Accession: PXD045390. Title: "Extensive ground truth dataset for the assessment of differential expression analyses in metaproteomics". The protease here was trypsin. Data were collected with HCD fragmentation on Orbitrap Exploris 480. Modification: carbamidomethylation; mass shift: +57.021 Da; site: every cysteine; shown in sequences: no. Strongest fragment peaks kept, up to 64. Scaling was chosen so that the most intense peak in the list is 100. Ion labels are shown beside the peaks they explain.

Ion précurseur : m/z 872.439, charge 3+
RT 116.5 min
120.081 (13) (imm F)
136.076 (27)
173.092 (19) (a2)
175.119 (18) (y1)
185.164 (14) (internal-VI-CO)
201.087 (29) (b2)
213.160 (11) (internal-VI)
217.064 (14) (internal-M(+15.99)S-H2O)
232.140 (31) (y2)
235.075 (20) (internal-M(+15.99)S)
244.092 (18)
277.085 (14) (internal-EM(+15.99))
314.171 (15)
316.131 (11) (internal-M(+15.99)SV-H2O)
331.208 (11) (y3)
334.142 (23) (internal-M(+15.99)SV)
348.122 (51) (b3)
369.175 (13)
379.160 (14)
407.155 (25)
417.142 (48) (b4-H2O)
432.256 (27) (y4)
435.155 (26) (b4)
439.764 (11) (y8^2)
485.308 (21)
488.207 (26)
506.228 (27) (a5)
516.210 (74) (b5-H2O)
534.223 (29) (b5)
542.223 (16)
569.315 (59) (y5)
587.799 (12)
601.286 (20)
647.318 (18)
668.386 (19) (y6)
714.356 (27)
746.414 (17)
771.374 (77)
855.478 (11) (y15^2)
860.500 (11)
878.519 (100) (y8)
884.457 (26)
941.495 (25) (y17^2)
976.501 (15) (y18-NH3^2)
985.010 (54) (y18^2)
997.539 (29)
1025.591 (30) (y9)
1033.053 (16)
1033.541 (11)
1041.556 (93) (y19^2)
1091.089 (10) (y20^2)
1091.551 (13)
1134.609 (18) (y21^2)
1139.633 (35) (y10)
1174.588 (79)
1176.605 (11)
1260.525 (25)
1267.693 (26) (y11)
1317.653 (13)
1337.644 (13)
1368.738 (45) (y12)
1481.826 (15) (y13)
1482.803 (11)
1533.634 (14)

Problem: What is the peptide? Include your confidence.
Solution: AEM(+15.99)SVISGDDLLTQNFPLVHTVGR
Match probability: 0.99
Could also be: n/a
Probably mixed in: ALYADLVLIGPQAAGDR (2+, m/z 871.98): y7 714.356, b7 746.414, y8 771.374, y9 884.457, y10 997.539